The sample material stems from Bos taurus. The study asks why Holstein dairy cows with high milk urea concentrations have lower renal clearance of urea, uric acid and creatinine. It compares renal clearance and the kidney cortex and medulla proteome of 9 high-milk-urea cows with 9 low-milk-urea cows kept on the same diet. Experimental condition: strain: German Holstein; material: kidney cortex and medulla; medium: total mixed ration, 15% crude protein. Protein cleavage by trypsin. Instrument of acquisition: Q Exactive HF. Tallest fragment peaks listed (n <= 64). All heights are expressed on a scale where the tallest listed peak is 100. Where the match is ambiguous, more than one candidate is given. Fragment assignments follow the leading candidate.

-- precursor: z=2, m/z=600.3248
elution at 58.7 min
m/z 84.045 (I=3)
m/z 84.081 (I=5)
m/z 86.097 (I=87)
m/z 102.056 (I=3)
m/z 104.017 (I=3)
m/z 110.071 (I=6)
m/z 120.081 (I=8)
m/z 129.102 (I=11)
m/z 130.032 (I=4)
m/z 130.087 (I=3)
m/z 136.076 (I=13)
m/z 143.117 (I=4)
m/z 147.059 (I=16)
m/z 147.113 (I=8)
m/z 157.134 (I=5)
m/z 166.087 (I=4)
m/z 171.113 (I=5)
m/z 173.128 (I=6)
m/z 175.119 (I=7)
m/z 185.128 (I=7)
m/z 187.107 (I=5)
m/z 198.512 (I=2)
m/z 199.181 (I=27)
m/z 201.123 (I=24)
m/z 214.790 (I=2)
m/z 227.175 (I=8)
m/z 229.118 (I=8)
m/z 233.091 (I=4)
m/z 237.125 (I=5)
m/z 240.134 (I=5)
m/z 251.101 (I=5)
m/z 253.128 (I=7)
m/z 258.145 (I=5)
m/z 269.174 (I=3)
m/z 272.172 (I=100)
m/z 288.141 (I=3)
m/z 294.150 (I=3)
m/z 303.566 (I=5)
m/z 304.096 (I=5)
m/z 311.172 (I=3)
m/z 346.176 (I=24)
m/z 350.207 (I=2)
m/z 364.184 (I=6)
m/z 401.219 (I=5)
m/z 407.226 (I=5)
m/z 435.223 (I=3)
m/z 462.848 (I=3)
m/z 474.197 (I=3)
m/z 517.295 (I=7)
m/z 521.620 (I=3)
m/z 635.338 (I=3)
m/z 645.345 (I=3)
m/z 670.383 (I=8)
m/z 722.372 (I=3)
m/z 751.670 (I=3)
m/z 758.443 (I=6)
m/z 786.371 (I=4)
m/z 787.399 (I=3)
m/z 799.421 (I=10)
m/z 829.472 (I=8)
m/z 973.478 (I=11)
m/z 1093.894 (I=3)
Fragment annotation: immonium E-H2O = 84.045, immonium L/I = 86.097, immonium E = 102.056, internal-GL-CO = 143.117, internal-GL = 171.113, y1 = 175.119, a2 = 199.181, internal-LD-CO = 201.123, b2 = 227.175, internal-LD = 229.118, y2 = 272.172, internal-C(pam)E = 304.096, b3 = 401.219, internal-LC(pam)EG = 474.197, y6 = 670.383, y7 = 799.421, y8 = 973.478
Suggested sequence: LLC(pam)EGLLDPR, probability 0.98
Mods: propionamide on C3
Molecular formula: C52H90N14O16S
Monoisotopic mass: 1198.6380 Da
Error: -2.5 ppm
Share of listed intensity explained: 57%
Cleavages seen: 5 of 9
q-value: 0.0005
Source protein: Ribonuclease inhibitor (RNH1, A0AAA9SSX1)
Protein's organism: Bos taurus
Residues whose order the peaks leave open: G5-D8